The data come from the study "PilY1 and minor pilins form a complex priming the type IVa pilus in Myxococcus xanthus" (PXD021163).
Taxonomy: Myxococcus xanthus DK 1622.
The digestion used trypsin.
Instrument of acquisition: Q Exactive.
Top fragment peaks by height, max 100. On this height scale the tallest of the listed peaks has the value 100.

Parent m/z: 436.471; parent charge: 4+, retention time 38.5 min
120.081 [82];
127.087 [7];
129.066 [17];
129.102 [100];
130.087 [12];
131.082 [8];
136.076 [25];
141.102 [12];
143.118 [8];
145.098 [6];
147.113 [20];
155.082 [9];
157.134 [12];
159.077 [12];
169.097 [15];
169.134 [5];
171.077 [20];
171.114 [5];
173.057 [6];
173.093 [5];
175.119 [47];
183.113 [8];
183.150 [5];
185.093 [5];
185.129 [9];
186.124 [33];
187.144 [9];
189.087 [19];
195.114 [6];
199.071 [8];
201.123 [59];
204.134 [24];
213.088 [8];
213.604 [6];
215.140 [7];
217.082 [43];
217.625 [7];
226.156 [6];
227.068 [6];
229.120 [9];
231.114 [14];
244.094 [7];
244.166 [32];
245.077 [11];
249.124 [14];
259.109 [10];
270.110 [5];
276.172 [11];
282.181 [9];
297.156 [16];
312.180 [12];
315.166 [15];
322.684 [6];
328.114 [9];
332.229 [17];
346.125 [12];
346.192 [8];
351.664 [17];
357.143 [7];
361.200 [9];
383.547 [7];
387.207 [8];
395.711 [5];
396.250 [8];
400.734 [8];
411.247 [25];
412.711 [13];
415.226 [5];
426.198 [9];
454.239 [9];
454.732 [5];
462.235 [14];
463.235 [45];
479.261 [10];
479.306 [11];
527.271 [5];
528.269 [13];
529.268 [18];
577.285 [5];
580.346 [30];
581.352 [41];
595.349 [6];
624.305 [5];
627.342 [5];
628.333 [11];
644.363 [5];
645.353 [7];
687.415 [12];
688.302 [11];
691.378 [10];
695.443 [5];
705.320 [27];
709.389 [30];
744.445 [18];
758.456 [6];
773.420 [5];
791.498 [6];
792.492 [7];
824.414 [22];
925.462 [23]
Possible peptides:
- GKEFQDITN[Deamidated]ETFKGK, secure, 99%
Modifications: deamidation on N9
Elemental formula: C77H119N19O27
Calculated monoisotopic mass: 1741.8523 Da
Explained intensity: 40%
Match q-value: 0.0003
Observed mass: 1741.855 Da
Order not shown by the fragments: G1-K2, T11-F12
Annotation: 120.081 -> F immonium | 129.102 -> y1-H2O | 130.087 -> y1-NH3 | 147.113 -> y1 | 169.097 -> b2-NH3 | 186.124 -> b2 | 204.134 -> y2 | 297.156 -> b3-H2O | 315.166 -> b3 | 328.114 -> TN[Deamidated]E-H2O internal | 332.229 -> y3 | 346.125 -> TN[Deamidated]E internal | 346.192 -> y6-H2O 2+ | 412.711 -> y7 2+ | 462.235 -> b4 | 463.235 -> y8 2+ | 577.285 -> y10 2+ | 580.346 -> y5 | 691.378 -> y6-H2O | 705.320 -> b6 | 709.389 -> y6 | 824.414 -> y7 | 925.462 -> y8